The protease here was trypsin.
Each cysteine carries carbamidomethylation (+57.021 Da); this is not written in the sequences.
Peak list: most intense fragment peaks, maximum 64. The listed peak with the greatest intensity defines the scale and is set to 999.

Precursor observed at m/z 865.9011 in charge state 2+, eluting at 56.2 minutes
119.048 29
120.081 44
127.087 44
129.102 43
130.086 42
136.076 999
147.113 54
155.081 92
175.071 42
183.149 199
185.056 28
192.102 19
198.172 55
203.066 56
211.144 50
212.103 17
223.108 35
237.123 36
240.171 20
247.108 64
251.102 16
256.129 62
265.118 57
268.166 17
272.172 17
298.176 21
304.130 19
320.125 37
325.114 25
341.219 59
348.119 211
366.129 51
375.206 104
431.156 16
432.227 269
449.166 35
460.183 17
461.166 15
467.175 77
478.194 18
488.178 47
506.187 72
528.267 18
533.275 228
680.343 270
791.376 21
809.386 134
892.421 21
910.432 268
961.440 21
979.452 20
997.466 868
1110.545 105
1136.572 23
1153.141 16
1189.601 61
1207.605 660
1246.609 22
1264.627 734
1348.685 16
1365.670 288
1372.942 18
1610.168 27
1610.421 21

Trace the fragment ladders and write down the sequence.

The neutral mass is 1729.788 Da for the 2+ precursor at m/z 865.9011.

Stepping through the y ions from the C-terminus, beginning from water plus a proton (19.018):
y1 147.113: +128.095 = K
y3 375.206: +228.093 = possibly D + L/I, or E + V, or M + P, or N + N (order not shown)
y4 432.227: +57.021 = G
y5 533.275: +101.048 = T
y6 680.343: +147.068 = F
y7 809.386: +129.043 = E
y8 910.432: +101.046 = T
y9 997.466: +87.034 = S
y10 1110.545: +113.079 = L/I
y11 1207.605: +97.060 = P
y12 1264.627: +57.022 = G
y13 1365.670: +101.043 = T
Difference between MH+ and the last y ion: 365.12 = a gap, left open

The b-ion series, read from the N-terminus, with a start of 1.007 (one proton):
b2 203.066: +202.059 = possibly A + M, or D + S (order not shown)
b3 366.129: +163.063 = Y
b4 467.175: +101.046 = T

That gives <gap 202.059>YTGPLSTEFTG<gap 228.093>K; these steps do not settle the rest. L = Leu or Ile.

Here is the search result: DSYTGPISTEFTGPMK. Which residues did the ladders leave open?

202.059: DS, 202.059 by calculation
228.093: PM, 228.093 by calculation
Peptide mass: 1729.787 Da (calculated).

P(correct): 0.99
Assigned peaks:
mz,ion
136.076,immonium Y
997.466,y9
1264.627,y12
1207.605,y11
1365.670,y13
680.343,y6
432.227,y4
910.432,y8
533.275,y5
348.119,b3-H2O
183.149,internal PI-CO
809.386,y7
1110.545,y10
375.206,y3
155.081,internal GP
467.175,b4
506.187,b5-H2O
247.108,internal YT-H2O
256.129,internal TGP
1189.601,y11-H2O
265.118,internal YT
203.066,b2
147.113,y1
366.129,b3
211.144,internal PI
127.087,internal GP-CO
120.081,immonium F
129.102,y1-H2O
130.086,y1-NH3
175.071,a2
237.123,internal YT-CO
223.108,internal SY-CO
449.166,b4-H2O
185.056,b2-H2O
1246.609,y12-H2O
892.421,y8-H2O
791.376,y7-H2O
298.176,internal PIS
979.452,y9-H2O
528.267,internal PISTE
268.166,internal GPI
251.102,internal SY